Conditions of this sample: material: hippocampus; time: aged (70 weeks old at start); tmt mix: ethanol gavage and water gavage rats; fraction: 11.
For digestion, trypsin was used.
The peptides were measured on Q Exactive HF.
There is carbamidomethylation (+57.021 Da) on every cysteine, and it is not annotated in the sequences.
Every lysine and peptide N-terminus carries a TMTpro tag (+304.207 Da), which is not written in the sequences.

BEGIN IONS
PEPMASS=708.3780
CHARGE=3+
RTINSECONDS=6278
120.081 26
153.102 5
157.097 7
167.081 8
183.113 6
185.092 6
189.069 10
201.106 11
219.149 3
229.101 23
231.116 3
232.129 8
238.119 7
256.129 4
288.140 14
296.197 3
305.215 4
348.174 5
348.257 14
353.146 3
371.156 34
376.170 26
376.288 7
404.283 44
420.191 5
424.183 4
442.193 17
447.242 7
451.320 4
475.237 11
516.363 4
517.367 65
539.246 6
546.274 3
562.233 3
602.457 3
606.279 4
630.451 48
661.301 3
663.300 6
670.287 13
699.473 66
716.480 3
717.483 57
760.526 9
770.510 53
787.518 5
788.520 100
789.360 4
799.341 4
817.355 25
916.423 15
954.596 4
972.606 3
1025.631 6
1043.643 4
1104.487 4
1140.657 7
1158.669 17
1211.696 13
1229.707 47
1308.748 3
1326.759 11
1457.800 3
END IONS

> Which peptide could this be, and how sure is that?
VIISAPSADAPMFVMGVN - 0.99

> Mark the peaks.
120.081	imm F
157.097	int. GV
167.081	int. PS-H2O
185.092	int. PS
189.069	int. MG
201.106	int. PM-CO
229.101	int. PM
231.116	int. VM
232.129	y2+
238.119	int. SAP-H2O
256.129	int. SAP
288.140	int. VMG
305.215	tag ion
371.156	int. PSAD
376.170	int. PMF
376.288	a1+
404.283	b1+
420.191	y4+
442.193	int. PSADA
475.237	int. PMFV
517.367	b2+
539.246	int. PSADAP
602.457	a3+
606.279	int. PMFVM
630.451	b3+
663.300	int. PMFVMG
699.473	b4-H2O+
717.483	b4+
760.526	a5+
770.510	b5-H2O+
788.520	b5+
954.596	b7-H2O+
972.606	b7+
1025.631	b8-H2O+
1043.643	b8+
1140.657	b9-H2O+
1158.669	b9+
1211.696	b10-H2O+
1229.707	b10+
1308.748	b11-H2O+
1326.759	b11+
1457.800	b12+

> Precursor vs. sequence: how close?
Calc. m/z 708.3782, error -0.3 ppm.

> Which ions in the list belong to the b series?
b1, b2, b3, b4, b5, b7, b8, b9, b10, b11 and b12.